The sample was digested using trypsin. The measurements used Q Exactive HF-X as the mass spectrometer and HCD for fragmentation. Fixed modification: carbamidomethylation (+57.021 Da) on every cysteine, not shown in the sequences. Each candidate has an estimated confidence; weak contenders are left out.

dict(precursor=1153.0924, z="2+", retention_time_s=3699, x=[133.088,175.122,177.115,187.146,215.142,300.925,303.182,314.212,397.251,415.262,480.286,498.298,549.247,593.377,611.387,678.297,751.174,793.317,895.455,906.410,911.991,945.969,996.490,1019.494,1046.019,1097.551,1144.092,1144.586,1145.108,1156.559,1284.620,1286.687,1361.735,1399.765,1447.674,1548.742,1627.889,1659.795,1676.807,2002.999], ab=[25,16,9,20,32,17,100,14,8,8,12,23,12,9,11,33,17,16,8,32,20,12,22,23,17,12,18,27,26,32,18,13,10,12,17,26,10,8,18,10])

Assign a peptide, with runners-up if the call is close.
#1 TIVTTLQTYQHILDEMDQR, 99%

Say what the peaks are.
ion	m/z
y1	175.122
a2	187.146
b2	215.142
y2	303.182
b3	314.212
b4-H2O	397.251
b4	415.262
b5-H2O	498.298
y4	549.247
b6-H2O	611.387
y5	678.297
y6	793.317
y14++	895.455
y7	906.410
y15++	945.969
y16++	996.490
y8	1019.494
y17++	1046.019
p-H2O++	1144.092
p-NH3++	1144.586
y9	1156.559
y10	1284.620
b11	1286.687
b12	1399.765
y11	1447.674
y12	1548.742
b14	1627.889
y13	1676.807
b17	2002.999

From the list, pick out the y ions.
y1, y2, y4, y5, y6, y7, y8, y9, y10, y11, y12, y13, y14, y15, y16 and y17.

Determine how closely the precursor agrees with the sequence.
The calculated m/z is 1153.0783, so the error is +12.3 ppm.